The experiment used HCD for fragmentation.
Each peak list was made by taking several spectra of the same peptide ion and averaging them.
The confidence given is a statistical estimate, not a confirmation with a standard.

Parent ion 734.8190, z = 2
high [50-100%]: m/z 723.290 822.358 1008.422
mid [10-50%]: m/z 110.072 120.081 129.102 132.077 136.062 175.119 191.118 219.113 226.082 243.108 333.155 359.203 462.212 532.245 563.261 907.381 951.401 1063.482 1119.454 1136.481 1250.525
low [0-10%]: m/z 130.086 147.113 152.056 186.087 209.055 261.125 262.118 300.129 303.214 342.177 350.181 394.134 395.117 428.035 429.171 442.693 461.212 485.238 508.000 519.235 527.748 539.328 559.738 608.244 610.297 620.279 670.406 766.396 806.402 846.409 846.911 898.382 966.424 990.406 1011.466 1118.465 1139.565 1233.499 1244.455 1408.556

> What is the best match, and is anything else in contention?
AFNQGEVC(+57.02)TCPSR (almost certain, 99%)

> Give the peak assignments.
175.12 [y1 +R] | 359.20 [y3 +PS] | 462.21 [y4 +C] | 563.26 [y5 +T] | 723.29 [y6 +C(+57.02)] | 822.36 [y7 +V] | 951.40 [y8 +E] | 1008.42 [y9 +G] | 1136.48 [y10 +Q] | 1250.53 [y11 +N] | 219.11 [b2 +AF] | 333.16 [b3 +N] | 461.21 [b4 +Q] | 342.18 [y3-NH3] | 1118.47 [y10-H2O] | 1119.45 [y10-NH3] | 559.74 [y10-H2O++] | 1233.50 [y11-NH3] | 990.41 [b9-NH3] | 191.12 [a2] | 186.09 [internal QG] | 243.11 [internal NQ] | 262.12 [internal FN] | 300.13 [internal NQG] | 429.17 [internal NQGE] | 120.08 [imm. F]

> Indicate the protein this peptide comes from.
Aldehyde dehydrogenase B (aldB, P37685), residues 300 to 312.

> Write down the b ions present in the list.
b2, b3 and b4.

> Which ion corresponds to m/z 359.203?
Ion y3 is the peak at m/z 359.203: the last 3 residues (PSR), charge 1+.